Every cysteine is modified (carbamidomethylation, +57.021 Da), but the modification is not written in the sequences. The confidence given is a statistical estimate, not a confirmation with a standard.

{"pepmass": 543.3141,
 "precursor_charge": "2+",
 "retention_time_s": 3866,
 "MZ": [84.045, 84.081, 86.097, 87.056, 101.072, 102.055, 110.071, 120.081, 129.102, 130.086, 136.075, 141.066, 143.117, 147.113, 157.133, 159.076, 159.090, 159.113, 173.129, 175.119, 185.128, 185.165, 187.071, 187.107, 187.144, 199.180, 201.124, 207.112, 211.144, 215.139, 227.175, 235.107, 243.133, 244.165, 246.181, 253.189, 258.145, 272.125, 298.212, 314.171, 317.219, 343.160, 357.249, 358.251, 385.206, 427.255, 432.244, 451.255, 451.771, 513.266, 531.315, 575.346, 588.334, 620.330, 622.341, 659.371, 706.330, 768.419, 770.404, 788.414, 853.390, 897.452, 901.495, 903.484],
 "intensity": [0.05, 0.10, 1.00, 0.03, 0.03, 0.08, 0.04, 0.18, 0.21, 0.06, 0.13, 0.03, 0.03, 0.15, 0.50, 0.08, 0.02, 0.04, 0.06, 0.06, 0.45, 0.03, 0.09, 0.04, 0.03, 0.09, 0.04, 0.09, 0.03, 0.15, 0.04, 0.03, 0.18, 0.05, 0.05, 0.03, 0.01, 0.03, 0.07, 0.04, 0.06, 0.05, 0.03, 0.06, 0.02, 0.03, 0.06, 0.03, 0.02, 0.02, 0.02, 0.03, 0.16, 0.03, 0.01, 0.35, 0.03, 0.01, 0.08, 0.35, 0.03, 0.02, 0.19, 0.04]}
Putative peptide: ALIEAGVDAVK
Confidence: firm, 99%
Modifications: none
Elemental formula: C48H84N12O16
Monoisotopic mass: 1084.6128 Da
Precursor error: +0.8 ppm
Backbone bonds with an ion: 9 of 10
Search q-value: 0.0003
Stretches of unproven order: A1-L2
Fragment matches: 84.045 = Imm-E-18; 84.081 = Imm-K-17; 86.097 = Imm-L/I; 102.055 = Imm-E; 129.102 = y1-18; 130.086 = y1-17; 147.113 = y1; 157.133 = a2; 159.076 = internal-DA-28; 185.128 = b2; 187.071 = internal-DA; 199.180 = internal-LI-28; 215.139 = internal-IE-28; 227.175 = internal-LI; 243.133 = internal-IE; 246.181 = y2; 272.125 = internal-GVD; 298.212 = b3; 314.171 = internal-IEA; 317.219 = y3; 343.160 = internal-AGVD; 385.206 = internal-VDAV; 427.255 = b4; 432.244 = y4; 451.255 = y9^2; 531.315 = y5; 588.334 = y6; 659.371 = y7; 770.404 = y8-18; 788.414 = y8; 901.495 = y9

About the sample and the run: Cleaved with trypsin.